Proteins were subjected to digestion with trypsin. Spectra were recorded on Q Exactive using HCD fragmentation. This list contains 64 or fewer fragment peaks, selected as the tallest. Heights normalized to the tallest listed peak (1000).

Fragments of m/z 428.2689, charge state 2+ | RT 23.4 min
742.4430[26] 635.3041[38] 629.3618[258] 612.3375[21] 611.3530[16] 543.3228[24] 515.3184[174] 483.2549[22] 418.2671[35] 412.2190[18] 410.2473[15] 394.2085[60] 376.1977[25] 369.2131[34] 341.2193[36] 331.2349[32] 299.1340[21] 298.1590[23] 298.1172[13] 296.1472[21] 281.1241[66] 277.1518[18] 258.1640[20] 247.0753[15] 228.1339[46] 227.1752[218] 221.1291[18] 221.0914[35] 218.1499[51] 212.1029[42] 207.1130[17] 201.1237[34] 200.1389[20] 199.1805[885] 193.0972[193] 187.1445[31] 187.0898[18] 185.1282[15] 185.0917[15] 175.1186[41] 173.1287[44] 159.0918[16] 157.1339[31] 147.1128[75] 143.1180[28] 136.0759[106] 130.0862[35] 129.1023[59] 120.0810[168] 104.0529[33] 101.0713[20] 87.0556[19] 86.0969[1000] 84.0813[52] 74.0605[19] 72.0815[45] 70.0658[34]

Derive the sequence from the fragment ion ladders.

The precursor is at m/z 428.2689, its charge is 2+, and its neutral mass is 854.523 Da.

Beginning at water plus a proton (19.018), read the y ions from the C-terminus:
y1 147.1128: +128.0950 = K
y2 218.1499: +71.0371 = A
y3 331.2349: +113.0850 = L/I
y4 418.2671: +87.0322 = S
y5 515.3184: +97.0513 = P
y6 629.3618: +114.0434 = N
y7 742.4430: +113.0812 = L/I
Beyond the last y ion, up to the whole peptide (MH+): 113.09 = L/I

The b-ion series, read from the N-terminus, with a start of 1.007 (one proton):
b2 227.1752: +226.1679 = a mass that would fit L/I + L/I
b3 341.2193: +114.0441 = N

Sequence matched: LINPSIAK (theoretical mass 854.523 Da). Telling L from I takes more than these masses.

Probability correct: 0.99
Ions assigned: 147.1128 [y1 +K], 218.1499 [y2 +A], 331.2349 [y3 +I], 418.2671 [y4 +S], 515.3184 [y5 +P], 258.1640 [y5^2], 629.3618 [y6 +N], 742.4430 [y7 +I], 227.1752 [b2 +LI], 341.2193 [b3 +N], 129.1023 [y1-H2O], 130.0862 [y1-NH3], 200.1389 [y2-H2O], 201.1237 [y2-NH3], 611.3530 [y6-H2O], 612.3375 [y6-NH3], 199.1805 [a2], 157.1339 [int(IA-CO)], 185.0917 [int(PS)], 185.1282 [int(IA)], 212.1029 [int(NP)], 228.1339 [int(IN)], 281.1241 [int(NPS-H2O)], 299.1340 [int(NPS)], 369.2131 [int(PSIA)], 412.2190 [int(INPS)], 70.0658 [immonium P], 84.0813 [immonium K-NH3], 86.0969 [immonium L/I], 87.0556 [immonium N]